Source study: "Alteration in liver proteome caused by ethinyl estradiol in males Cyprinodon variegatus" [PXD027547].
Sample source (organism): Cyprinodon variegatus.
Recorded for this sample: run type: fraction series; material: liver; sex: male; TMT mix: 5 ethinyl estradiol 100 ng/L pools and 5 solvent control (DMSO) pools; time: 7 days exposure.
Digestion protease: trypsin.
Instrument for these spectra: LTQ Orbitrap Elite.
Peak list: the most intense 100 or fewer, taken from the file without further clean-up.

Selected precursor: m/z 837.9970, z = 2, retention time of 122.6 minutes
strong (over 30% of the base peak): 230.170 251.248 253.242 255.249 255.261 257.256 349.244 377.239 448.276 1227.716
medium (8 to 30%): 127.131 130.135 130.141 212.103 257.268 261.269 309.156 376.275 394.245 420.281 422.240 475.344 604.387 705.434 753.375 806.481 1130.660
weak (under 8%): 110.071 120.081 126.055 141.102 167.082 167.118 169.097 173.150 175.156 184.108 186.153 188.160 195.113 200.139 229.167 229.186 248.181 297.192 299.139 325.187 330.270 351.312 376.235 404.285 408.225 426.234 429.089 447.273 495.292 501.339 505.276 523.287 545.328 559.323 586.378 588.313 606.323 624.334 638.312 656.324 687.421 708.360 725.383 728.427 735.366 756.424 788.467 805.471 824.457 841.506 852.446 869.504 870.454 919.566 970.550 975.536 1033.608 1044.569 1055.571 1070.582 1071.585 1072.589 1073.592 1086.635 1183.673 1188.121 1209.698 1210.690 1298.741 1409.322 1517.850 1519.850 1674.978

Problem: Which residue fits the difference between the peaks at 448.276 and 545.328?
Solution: The residue matching the gap of 97.052 is proline (P), residue mass 97.053.

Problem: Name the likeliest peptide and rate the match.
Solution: [TMT6plex]-FAPPNLTTEVK[TMT6plex]
Confidence: 99%

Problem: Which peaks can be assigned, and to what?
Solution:
| m/z | ion |
|---|---|
| 120.081 | imm F |
| 127.131 | reporter |
| 130.135 | reporter |
| 130.141 | reporter |
| 230.170 | cleaved tag |
| 309.156 | int PPN |
| 325.187 | int PNL |
| 349.244 | a1 |
| 376.275 | y1 |
| 377.239 | b1 |
| 420.281 | a2 |
| 422.240 | int PPNL |
| 426.234 | int PNLT |
| 448.276 | b2 |
| 475.344 | y2 |
| 523.287 | int PPNLT |
| 545.328 | b3 |
| 586.378 | y3-H2O |
| 604.387 | y3 |
| 624.334 | int PPNLTT |
| 656.324 | int PNLTTE |
| 687.421 | y4-H2O |
| 705.434 | y4 |
| 728.427 | a5 |
| 756.424 | b5 |
| 788.467 | y5-H2O |
| 806.481 | y5 |
| 869.504 | b6 |
| 919.566 | y6 |
| 970.550 | b7 |
| 1033.608 | y7 |
| 1130.660 | y8 |
| 1209.698 | y9-H2O |
| 1210.690 | y9-NH3 |
| 1227.716 | y9 |
| 1298.741 | y10 |
| 1674.978 | parent |

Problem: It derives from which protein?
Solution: Elongation factor 1-alpha (A0A3Q2DBM8), residues 280 to 290 (not unique: other genes encoding it, 2).

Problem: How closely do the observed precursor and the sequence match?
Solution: The theoretical value, m/z 837.9952, yields a relative error of +2.2 ppm.

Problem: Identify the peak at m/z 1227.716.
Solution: That peak, m/z 1227.716, is y9: the last 9 residues (PPNLTTEVK), charge 1+.

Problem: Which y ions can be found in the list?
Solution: y1, y2, y3, y4, y5, y6, y7, y8, y9 and y10.